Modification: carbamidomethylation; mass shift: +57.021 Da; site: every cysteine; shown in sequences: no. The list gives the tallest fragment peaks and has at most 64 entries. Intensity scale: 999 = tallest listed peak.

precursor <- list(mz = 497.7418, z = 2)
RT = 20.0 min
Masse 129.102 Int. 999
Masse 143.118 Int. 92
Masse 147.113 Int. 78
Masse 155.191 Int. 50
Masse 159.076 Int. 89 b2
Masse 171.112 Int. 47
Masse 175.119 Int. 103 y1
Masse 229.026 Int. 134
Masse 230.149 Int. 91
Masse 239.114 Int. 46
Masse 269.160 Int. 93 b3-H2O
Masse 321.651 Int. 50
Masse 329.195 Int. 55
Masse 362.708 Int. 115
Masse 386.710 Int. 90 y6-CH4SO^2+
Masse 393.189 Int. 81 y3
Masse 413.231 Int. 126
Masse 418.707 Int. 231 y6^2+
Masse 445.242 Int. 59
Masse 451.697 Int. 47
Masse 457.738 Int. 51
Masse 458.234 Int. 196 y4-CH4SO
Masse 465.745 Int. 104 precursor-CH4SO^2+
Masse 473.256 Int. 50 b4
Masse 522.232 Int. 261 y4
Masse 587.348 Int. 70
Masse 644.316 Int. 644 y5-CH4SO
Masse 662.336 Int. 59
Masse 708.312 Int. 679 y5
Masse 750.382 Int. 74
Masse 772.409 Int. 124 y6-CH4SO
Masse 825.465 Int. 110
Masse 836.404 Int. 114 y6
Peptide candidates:
1. GTKWEM(ox)AR (prob. 99%)
Modifications: oxidation on M6
Elemental formula: C42H67N13O13S
Precursor mass error: -1.2 ppm
Bonds covered: 5 of 7
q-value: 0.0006
Protein match: Neurofilament medium polypeptide (NEFM, P07197)
Protein positions: 372-379
Measured neutral mass: 993.469 Da
Order not fixed by the main ion series: G1-T2, M6-A7

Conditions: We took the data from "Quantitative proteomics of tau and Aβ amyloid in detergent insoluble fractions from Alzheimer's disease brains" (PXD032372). This sample is of Homo sapiens origin. Recorded for this sample: material: frontal cortex; clinical group: Alzheimer's disease. The digesting enzyme was trypsin. Which instrument and fragmentation? Orbitrap Eclipse and HCD.